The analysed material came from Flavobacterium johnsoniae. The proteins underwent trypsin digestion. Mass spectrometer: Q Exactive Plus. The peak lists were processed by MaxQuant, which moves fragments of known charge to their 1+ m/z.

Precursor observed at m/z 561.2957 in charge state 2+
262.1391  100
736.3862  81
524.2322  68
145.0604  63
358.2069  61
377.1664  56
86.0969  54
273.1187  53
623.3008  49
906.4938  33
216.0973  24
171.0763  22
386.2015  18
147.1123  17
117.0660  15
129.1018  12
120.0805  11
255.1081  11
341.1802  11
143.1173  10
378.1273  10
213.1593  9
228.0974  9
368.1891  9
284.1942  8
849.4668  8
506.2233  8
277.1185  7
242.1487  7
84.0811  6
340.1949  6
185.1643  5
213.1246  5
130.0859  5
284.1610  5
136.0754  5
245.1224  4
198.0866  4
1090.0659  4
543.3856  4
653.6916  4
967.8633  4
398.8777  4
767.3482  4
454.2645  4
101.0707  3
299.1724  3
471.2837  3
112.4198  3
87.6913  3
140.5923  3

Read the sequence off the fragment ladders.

The 2+ precursor at m/z 561.2957 corresponds to a neutral mass of 1120.577 Da.

y ions read from the C-terminal end; the starting point is water plus a proton (19.018):
y1 147.1123: +128.0945 = K
y2 262.1391: +115.0268 = D
y3 377.1664: +115.0273 = maybe D
y4 524.2322: +147.0658 = F
y5 623.3008: +99.0686 = V
y6 736.3862: +113.0854 = L/I
y7 849.4668: +113.0806 = L/I
y8 906.4938: +57.0270 = G
Final y -> MH+: 215.09 = perhaps N + T, or Q + S (order unknown)

From a start of one proton (1.007), the b ions read from the N-terminal end:
b2 145.0604: +144.0531 = perhaps G + S (order unknown)
b3 216.0973: +71.0369 = A
b4 273.1187: +57.0214 = G
b5 386.2015: +113.0828 = L/I

So far the sequence reads (144.0531 Da)AGLLVF(115.0273 Da)DK, with masses in place of the unread parts. I and L are not distinguished.

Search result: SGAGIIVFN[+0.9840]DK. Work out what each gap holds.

SG weighs 144.053, for the gap of 144.0531.
N[+0.9840] weighs 115.027, for the gap of 115.0273.
The whole peptide comes to 1120.576 Da, against 1120.577 measured.

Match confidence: 99%
Fragment annotation:
- 84.0811: immonium K-17
- 86.0969: immonium L/I
- 117.0660: a2
- 120.0805: immonium F
- 129.1018: y1-18
- 130.0859: y1-17
- 145.0604: b2
- 147.1123: y1
- 185.1643: int. IV-28
- 198.0866: b3-18
- 213.1593: int. IV
- 216.0973: b3
- 242.1487: int. AGI
- 245.1224: a4
- 255.1081: b4-18
- 262.1391: y2
- 273.1187: b4
- 284.1942: int. GII
- 299.1724: int. GAGI
- 358.2069: a5
- 368.1891: b5-18
- 377.1664: y3
- 378.1273: int. FN[+0.9840]D
- 386.2015: b5
- 506.2233: y4-18
- 524.2322: y4
- 623.3008: y5
- 736.3862: y6
- 849.4668: y7
- 906.4938: y8